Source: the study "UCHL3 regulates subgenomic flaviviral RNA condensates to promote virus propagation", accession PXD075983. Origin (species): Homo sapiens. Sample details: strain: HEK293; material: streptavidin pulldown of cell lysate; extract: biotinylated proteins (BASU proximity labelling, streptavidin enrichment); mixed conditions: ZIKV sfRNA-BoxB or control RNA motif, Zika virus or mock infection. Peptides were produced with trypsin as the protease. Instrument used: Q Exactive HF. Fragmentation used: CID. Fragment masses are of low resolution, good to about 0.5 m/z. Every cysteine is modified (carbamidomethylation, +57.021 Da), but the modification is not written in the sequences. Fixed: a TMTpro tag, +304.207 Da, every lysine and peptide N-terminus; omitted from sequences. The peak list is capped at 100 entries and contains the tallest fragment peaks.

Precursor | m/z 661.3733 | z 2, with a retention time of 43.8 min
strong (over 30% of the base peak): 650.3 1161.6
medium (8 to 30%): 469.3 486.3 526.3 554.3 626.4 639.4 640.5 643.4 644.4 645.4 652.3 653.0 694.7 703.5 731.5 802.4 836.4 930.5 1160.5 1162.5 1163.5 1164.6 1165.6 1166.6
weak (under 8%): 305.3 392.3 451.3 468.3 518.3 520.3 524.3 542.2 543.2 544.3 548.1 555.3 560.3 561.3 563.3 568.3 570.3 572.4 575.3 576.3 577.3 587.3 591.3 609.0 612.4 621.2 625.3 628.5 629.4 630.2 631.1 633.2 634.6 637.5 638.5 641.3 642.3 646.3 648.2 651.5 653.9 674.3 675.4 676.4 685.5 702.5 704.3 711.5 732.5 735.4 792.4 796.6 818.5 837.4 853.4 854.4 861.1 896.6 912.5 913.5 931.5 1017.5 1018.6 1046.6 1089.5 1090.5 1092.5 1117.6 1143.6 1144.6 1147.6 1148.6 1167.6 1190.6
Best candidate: SQAGSTPLTR, probability 99%
Error: -0.1 ppm
Backbone bonds with an ion: 8 of 9
Taxon: Homo sapiens
Neutral mass: 1320.732 Da
Residues the ladder does not order: P7-L8
Explained peaks:
392.3 b1
468.3 y4-H2O
469.3 y4-NH3
486.3 y4
520.3 b2
563.3 a3
570.3 y5-NH3
587.3 y5
591.3 b3
630.2 b4-H2O
648.2 b4
652.3 precursor-H2O++
674.3 y6
731.5 y7
732.5 y7 isotope
735.4 b5
802.4 y8
818.5 b6-H2O
836.4 b6
837.4 b6 isotope
912.5 y9-H2O
913.5 y9-NH3
930.5 y9
931.5 y9 isotope
1046.6 b8
1147.6 b9
1148.6 b9 isotope